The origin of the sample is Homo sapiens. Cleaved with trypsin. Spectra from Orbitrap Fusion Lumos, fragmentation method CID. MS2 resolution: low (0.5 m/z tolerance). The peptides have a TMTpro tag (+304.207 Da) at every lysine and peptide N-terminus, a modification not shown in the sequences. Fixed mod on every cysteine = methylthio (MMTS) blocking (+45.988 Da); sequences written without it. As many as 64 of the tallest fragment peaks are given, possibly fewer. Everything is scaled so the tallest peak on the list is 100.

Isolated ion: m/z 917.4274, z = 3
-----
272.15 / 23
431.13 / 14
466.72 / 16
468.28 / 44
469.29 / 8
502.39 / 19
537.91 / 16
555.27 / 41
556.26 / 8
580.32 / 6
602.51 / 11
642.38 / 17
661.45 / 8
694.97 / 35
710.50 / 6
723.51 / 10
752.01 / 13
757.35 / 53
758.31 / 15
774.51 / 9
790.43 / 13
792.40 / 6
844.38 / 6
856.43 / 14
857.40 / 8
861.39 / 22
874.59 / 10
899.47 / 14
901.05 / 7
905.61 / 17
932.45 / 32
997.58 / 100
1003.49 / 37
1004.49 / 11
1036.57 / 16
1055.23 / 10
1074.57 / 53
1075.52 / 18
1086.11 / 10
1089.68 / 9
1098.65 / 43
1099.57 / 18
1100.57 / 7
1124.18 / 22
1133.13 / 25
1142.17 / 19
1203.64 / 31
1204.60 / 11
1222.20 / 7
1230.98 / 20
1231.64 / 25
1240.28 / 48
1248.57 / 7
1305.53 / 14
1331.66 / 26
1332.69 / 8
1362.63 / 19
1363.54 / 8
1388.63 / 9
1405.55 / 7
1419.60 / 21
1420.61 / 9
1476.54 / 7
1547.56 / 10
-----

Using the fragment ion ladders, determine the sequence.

Converting the precursor at m/z 917.4274 (3+) to neutral mass gives 2749.260 Da.

From the C-terminus, the y series, with water plus one proton (19.018) as its origin:
y2 272.15: +253.13 = tentatively P + R, order unknown
y4 468.28: +196.13 = tentatively P + V, order unknown
y5 555.27: +86.99 = S
y6 642.38: +87.11 = S
y7 757.35: +114.97 = D
y8 856.43: +99.08 = V
y10 1099.57: +243.14 = tentatively D + Q, or E + N, or G + W, or R + S, order unknown
y11 1248.57: +149.00 = C(+45.99)
y12 1305.53: +56.96 = G
y13 1362.63: +57.10 = G
y14 1419.60: +56.97 = G
y15 1547.56: +127.96 = Q
Final y -> MH+: 1202.71 = a gap, left open

b-ion series, N-terminus onward, starting at 1.007 (a proton):
b? 661.45: +660.44 = a gap, left open
b? 790.43: +128.98 = E
b? 861.39: +70.96 = A
b? 932.45: +71.06 = A
b? 1003.49: +71.04 = A
b? 1074.57: +71.08 = A
b? 1203.64: +129.07 = E
b? 1331.66: +128.02 = Q
b? 1388.63: +56.97 = G

That gives <660.44>EAAAAEQGGGC<243.14>VDSS<196.13><253.13>; these steps do not settle the rest.

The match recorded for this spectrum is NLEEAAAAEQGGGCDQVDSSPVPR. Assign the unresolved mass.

The gap of 660.44 is (+304.21)-NLE, calculated 660.377.
The gap of 243.14 is DQ, calculated 243.086.
The gap of 196.13 is PV, calculated 196.121.
The gap of 253.13 is PR, calculated 253.154.
Whole peptide: calculated 2749.261 Da, measured 2749.260.

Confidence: firm, 99%
Matched peaks: 272.15: y2 | 468.28: y4 | 555.27: y5 | 642.38: y6 | 757.35: y7 | 856.43: y8 | 1099.57: y10 | 1248.57: y11 | 1305.53: y12 | 1362.63: y13 | 1419.60: y14 | 710.50: y14(2+) | 1547.56: y15 | 774.51: y15(2+) | 874.59: y17(2+) | 661.45: b3 | 790.43: b4 | 861.39: b5 | 932.45: b6 | 466.72: b6(2+) | 1003.49: b7 | 502.39: b7(2+) | 1074.57: b8 | 537.91: b8(2+) | 1203.64: b9 | 602.51: b9(2+) | 1331.66: b10 | 1388.63: b11 | 694.97: b11(2+) | 723.51: b12(2+) | 752.01: b13(2+) | 997.58: b17(2+) | 1055.23: b18(2+) | 1098.65: b19(2+) | 1142.17: b20(2+) | 1240.28: b22(2+) | 901.05: y18-H2O(2+) | 1036.57: y21-H2O(2+) | 844.38: b5-NH3 | 1089.68: b19-H2O(2+) | 1133.13: b20-H2O(2+) | 1230.98: b22-H2O(2+) | 469.29: y4 iso1 | 556.26: y5 iso1 | 758.31: y7 iso1 | 857.40: y8 iso1 | 1004.49: b7 iso1 | 1075.52: b8 iso1 | 1100.57: y10 iso1 | 1204.60: b9 iso1 | 1332.69: b10 iso1 | 1363.54: y13 iso1 | 1420.61: y14 iso1